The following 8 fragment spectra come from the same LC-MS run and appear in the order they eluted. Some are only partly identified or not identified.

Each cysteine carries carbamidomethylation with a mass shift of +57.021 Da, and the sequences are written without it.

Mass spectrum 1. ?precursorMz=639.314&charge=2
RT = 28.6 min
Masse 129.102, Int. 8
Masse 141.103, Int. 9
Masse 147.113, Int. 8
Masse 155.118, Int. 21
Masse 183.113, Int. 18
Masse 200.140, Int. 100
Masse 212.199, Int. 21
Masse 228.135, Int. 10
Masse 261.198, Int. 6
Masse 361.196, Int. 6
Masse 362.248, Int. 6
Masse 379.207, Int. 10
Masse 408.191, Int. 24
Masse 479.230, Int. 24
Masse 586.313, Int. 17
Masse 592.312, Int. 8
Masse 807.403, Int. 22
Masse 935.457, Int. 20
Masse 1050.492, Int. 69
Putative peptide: NIDGANTLACTK
Confidence: firm, 99%
Ions assigned: [(147.113, "y1"), (408.191, "y3"), (479.230, "y4"), (592.312, "y5"), (807.403, "y7"), (935.457, "y9"), (1050.492, "y10"), (228.135, "b2"), (129.102, "y1-H2O"), (200.140, "a2")]

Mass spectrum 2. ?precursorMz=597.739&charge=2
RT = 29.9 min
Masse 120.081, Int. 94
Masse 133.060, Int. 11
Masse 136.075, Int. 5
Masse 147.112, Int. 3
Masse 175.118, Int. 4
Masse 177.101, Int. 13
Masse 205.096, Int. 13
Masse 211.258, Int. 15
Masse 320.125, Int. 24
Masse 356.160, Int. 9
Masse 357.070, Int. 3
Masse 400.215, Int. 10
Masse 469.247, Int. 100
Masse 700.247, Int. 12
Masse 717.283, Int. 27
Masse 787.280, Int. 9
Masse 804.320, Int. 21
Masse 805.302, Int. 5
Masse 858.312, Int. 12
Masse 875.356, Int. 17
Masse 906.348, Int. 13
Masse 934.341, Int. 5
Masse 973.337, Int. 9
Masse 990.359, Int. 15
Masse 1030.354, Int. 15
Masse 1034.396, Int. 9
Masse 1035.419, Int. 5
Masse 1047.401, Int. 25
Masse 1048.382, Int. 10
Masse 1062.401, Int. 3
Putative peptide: unassigned

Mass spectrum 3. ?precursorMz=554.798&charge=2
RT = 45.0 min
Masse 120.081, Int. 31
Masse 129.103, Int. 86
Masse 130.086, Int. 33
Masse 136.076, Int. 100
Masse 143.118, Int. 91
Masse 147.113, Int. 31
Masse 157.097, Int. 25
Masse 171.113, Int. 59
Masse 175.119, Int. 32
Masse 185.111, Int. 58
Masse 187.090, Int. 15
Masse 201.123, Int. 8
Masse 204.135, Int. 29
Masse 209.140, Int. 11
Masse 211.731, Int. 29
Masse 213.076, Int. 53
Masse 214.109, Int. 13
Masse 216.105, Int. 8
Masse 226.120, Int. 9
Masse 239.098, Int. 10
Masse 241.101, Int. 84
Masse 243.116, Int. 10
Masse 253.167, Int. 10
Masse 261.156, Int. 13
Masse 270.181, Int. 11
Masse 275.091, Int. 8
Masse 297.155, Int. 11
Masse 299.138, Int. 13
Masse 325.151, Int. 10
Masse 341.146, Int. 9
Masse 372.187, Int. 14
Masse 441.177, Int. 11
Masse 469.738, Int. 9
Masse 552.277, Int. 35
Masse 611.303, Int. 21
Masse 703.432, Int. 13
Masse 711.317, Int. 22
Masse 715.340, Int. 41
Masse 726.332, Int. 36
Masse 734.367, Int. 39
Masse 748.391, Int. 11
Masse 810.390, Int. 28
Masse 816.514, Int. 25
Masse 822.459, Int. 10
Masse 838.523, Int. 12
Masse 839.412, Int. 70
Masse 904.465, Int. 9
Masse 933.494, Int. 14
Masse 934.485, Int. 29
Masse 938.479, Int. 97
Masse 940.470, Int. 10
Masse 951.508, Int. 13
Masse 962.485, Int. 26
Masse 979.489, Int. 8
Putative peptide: AVVLDVDVEK plus a sodium ion in place of a proton (+21.982 Da), site not determined
Confidence: good, 90%
Ions assigned: [(147.113, "y1"), (611.303, "y5"), (726.332, "y6"), (839.412, "y7"), (938.479, "y8"), (469.738, "y8++"), (171.113, "b2"), (270.181, "b3"), (734.367, "b7"), (962.485, "b9"), (129.103, "y1-H2O"), (130.086, "y1-NH3"), (143.118, "a2"), (934.485, "a9")]

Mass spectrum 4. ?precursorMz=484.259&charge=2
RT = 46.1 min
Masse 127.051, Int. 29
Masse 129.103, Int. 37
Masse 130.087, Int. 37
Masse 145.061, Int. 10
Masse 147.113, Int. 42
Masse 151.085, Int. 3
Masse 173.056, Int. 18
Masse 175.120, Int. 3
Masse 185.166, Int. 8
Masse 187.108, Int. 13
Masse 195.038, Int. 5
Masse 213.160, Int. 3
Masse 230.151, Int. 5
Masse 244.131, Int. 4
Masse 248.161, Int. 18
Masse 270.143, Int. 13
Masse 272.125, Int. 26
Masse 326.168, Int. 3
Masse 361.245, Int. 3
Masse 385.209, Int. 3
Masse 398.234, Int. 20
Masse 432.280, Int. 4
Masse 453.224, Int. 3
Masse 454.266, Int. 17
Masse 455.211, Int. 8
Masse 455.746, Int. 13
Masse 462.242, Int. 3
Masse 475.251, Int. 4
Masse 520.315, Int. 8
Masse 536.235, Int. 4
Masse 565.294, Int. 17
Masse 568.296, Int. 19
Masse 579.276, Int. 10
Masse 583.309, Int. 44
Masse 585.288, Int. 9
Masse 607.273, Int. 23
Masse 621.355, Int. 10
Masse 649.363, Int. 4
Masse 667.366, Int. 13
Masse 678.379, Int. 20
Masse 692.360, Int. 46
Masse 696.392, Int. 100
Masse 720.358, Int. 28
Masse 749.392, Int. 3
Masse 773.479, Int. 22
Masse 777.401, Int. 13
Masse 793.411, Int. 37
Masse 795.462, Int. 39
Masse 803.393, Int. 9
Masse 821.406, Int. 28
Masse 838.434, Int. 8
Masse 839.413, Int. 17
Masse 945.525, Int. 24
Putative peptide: GDVLEAITK, carrying a sodium ion in place of a proton (+21.982 Da) at an undetermined site
Confidence: good, 90%
Ions assigned: [(147.113, "y1"), (248.161, "y2"), (361.245, "y3"), (432.280, "y4"), (583.309, "y5"), (696.392, "y6"), (795.462, "y7"), (398.234, "y7++"), (455.746, "y8++"), (173.056, "b2"), (272.125, "b3"), (385.209, "b4"), (536.235, "b5"), (607.273, "b6"), (720.358, "b7"), (821.406, "b8"), (129.103, "y1-H2O"), (130.087, "y1-NH3"), (230.151, "y2-H2O"), (565.294, "y5-H2O"), (678.379, "y6-H2O"), (803.393, "b8-H2O"), (145.061, "a2"), (244.131, "a3"), (579.276, "a6"), (692.360, "a7"), (793.411, "a8"), (475.251, "p-H2O++"), (185.166, "int VL-CO"), (213.160, "int VL")]

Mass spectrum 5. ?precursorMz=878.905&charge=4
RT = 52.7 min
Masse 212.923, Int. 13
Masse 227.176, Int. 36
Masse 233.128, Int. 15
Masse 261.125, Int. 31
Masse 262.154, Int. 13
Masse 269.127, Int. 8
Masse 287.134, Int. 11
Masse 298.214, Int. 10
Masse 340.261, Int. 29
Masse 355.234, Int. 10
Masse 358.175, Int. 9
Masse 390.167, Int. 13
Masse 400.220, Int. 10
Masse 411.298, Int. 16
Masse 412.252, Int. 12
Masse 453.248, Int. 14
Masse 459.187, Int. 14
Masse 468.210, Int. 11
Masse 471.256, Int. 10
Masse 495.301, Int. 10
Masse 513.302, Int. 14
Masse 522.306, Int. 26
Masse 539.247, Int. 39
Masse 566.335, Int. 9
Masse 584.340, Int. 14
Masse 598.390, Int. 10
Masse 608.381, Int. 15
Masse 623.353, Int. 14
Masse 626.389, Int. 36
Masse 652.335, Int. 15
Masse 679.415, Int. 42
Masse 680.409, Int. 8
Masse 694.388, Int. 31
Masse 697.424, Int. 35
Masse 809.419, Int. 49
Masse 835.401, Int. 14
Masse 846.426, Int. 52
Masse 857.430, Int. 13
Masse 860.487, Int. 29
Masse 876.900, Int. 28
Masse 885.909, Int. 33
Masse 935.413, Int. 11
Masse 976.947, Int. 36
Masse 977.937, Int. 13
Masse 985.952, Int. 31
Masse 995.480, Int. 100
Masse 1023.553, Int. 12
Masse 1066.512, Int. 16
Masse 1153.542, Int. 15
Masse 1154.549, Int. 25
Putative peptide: EAPGCQVIDKHEN(+0.98)GGYITPYESAGEDATFISR
Confidence: good, 85%
Ions assigned: [(262.154, "y2"), (522.306, "y4"), (623.353, "y5"), (694.388, "y6"), (809.419, "y7"), (995.480, "y9"), (1066.512, "y10"), (1153.542, "y11"), (935.413, "b17++"), (985.952, "b18++"), (976.947, "b18-H2O++"), (390.167, "int PYE")]

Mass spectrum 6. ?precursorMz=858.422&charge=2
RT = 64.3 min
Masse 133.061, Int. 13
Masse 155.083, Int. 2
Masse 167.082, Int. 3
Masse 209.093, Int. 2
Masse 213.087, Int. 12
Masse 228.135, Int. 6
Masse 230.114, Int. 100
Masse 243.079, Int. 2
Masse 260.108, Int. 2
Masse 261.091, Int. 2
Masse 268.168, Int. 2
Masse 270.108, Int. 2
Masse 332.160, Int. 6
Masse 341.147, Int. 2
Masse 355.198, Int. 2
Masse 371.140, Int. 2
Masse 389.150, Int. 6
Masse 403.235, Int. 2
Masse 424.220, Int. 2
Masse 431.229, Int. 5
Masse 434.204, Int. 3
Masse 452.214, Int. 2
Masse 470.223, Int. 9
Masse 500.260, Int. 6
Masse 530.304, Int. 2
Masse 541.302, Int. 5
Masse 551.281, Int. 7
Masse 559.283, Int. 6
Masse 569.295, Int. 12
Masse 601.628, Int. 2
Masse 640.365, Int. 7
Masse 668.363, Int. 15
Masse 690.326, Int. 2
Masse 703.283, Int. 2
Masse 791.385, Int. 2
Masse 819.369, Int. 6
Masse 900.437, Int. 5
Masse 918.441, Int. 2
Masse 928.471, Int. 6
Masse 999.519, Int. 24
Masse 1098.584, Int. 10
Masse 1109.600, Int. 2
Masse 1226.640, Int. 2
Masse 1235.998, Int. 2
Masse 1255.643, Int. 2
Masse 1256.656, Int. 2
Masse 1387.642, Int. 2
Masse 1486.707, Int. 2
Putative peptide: VPGLSDVPYAVQMEPN
Confidence: firm, 99%
Ions assigned: [(133.061, "y1"), (230.114, "y2"), (569.295, "b6"), (668.363, "b7"), (999.519, "b10"), (1098.584, "b11"), (1226.640, "b12"), (213.087, "y2-NH3"), (341.147, "y3-H2O"), (551.281, "b6-H2O"), (541.302, "a6"), (640.365, "a7"), (155.083, "int PG"), (228.135, "int VQ"), (243.079, "int ME-H2O"), (260.108, "int QM"), (261.091, "int ME"), (268.168, "int PGL"), (332.160, "int PYA"), (355.198, "int PGLS"), (371.140, "int QME-H2O"), (389.150, "int QME"), (431.229, "int VPYA"), (470.223, "int PGLSD"), (690.326, "int PYAVQM")]

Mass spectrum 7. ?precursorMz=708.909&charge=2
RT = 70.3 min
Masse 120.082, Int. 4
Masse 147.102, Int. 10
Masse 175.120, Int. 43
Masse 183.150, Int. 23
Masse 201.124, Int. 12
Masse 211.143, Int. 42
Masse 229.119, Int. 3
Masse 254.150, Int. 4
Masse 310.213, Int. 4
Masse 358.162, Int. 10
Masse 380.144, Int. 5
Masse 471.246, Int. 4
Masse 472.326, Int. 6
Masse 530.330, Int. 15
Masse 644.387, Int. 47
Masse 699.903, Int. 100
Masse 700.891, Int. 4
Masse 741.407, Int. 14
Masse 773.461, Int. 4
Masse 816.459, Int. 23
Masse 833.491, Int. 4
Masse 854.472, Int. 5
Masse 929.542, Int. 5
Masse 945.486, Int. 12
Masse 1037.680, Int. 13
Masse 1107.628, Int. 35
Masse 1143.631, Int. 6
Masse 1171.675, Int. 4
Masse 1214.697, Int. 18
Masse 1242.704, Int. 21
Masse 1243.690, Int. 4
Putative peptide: no confident match

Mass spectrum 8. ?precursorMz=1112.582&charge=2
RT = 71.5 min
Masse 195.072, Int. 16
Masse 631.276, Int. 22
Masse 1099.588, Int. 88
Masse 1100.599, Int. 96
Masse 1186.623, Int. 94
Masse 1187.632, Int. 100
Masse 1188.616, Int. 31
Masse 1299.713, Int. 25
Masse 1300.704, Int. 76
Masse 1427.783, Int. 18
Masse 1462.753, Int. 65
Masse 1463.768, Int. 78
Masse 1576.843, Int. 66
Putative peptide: LAEGNYLYLSPQLVEINMR picked at isotope +1
Confidence: tentative, 60%
Ions assigned: [(1099.588, "y9"), (1186.623, "y10"), (1299.713, "y11"), (1462.753, "b13"), (631.276, "b6-NH3"), (1100.599, "y9 iso1"), (1187.632, "y10 iso1"), (1463.768, "b13 iso1")]

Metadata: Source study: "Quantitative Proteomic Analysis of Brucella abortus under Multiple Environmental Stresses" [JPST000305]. The sample comes from Brucella abortus. Cells were washed, sonicated in lysis buffer, then proteins were reduced, alkylated and trypsin-digested in solution. Nano-LC C18, 195 min gradient, Q Exactive HF, data-dependent top-15 HCD, label-free quantification with Proteome Discoverer/SEQUEST. Enzyme used for proteolysis: trypsin.